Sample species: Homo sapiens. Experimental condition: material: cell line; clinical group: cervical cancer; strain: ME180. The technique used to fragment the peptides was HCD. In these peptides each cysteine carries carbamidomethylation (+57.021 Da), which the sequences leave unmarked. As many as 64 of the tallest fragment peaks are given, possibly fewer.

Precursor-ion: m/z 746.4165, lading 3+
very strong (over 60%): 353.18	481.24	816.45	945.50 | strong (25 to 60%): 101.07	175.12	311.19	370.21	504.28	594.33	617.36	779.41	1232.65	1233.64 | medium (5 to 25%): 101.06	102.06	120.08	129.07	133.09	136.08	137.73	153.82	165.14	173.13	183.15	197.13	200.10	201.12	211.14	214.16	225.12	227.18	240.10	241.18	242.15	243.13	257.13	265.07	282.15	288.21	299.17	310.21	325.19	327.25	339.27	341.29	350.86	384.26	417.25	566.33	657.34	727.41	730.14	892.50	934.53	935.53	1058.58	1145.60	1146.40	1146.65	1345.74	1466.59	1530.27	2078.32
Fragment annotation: y1 +R 175.12, y2 +L 288.21, y3 +E 417.25, y4 +S 504.28, y5 +L 617.36, y7 +AQ 816.45, y8 +E 945.50, y9 +I 1058.58, y10 +S 1145.60, y11 +S 1232.65, y12 +I 1345.74, b2 +(-17.03)-QL 225.12, b3 +Q 353.18, b4 +Q 481.24, b5 +I 594.33, b7 +QG 779.41, b8 +L 892.50, y6-H2O 727.41, a2 197.13, a3 325.19, a5 566.33, internal IS-CO 173.13, internal AQ 200.10, internal IS 201.12, internal LQ-CO 214.16, internal LI 227.18, internal LQ 242.15, internal IE 243.13, internal QQ 257.13, internal IQG 299.17, internal LQQ 370.21, Imm-Q 101.07, Imm-E 102.06
Best hit: (-17.03)-QLQQIQGLISSIEAQLSELR, 0.99
Modified residues: cyclisation to pyroglutamate on the N-terminus
Monoisotopic mass: 2236.2063 Da
Intensity explained: 74%
Cleavages seen: 16 of 19
From protein: Keratin, type I cytoskeletal 13 (KRT13, P13646)
Precursor neutral mass: 2236.228 Da
Order taken from the database: Q1-L2, Q6-G7, A14-Q15